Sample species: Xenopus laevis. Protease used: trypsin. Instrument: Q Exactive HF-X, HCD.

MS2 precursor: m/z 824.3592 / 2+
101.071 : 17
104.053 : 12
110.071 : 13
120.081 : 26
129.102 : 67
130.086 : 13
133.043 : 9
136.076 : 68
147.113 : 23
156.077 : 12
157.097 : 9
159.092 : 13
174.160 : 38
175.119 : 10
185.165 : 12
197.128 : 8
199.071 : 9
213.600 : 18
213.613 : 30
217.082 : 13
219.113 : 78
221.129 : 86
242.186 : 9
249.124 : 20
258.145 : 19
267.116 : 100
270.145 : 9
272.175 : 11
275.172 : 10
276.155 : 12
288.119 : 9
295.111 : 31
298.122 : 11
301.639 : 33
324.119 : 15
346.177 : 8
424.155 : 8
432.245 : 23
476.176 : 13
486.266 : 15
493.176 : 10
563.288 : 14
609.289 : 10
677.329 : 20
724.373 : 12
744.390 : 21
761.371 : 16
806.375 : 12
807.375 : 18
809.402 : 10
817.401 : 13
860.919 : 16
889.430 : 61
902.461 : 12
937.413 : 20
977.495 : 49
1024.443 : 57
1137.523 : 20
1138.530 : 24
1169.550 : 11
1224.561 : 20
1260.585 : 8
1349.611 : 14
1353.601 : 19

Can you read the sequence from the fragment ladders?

The 2+ precursor ion, m/z 824.3592, has neutral mass 1646.704 Da.

y series, C-terminal end first, starting from the mass of water plus a proton (19.018):
y1 147.113: +128.095 = K
y2 276.155: +129.042 = E
y 432.245: +156.090 = a gap that may be R, or G + V (this step gives no order)
y 563.288: +131.043 = M
y 677.329: +114.041 = N
y 806.375: +129.046 = E
y 937.413: +131.038 = M
y 1024.443: +87.030 = S
y 1137.523: +113.080 = L/I
y 1224.561: +87.038 = S
y 1353.601: +129.040 = E
Remainder from the last y ion to MH+: 294.11 = a gap that may be F + M(+15.99), or M + Y (this step gives no order)

b ions read from the N-terminal end; the starting point is a proton (1.007):
b2 295.111: +294.104 = a gap that may be F + M(+15.99), or M + Y (this step gives no order)
b3 424.155: +129.044 = E

From these steps alone: [294.104]ESLSMENM[156.090]EK. Mass does not tell L from I, so L stands for either.

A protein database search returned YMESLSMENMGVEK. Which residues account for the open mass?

294.104 Da is YM, whose residues add up to 294.104.
156.090 Da is GV, whose residues add up to 156.090.
The whole peptide comes to 1646.699 Da, against 1646.704 measured.

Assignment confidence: 99%
What each peak is: 104.05 [Imm-M] | 129.10 [y1-H2O] | 130.09 [y1-NH3] | 136.08 [Imm-Y] | 147.11 [y1] | 258.15 [y2-H2O] | 267.12 [a2] | 276.16 [y2] | 295.11 [b2] | 424.16 [b3] | 432.25 [y4] | 493.18 [b4-H2O] | 563.29 [y5] | 677.33 [y6] | 806.38 [y7] | 937.41 [y8] | 1024.44 [y9] | 1137.52 [y10] | 1138.53 [y10 M+1] | 1224.56 [y11] | 1353.60 [y12]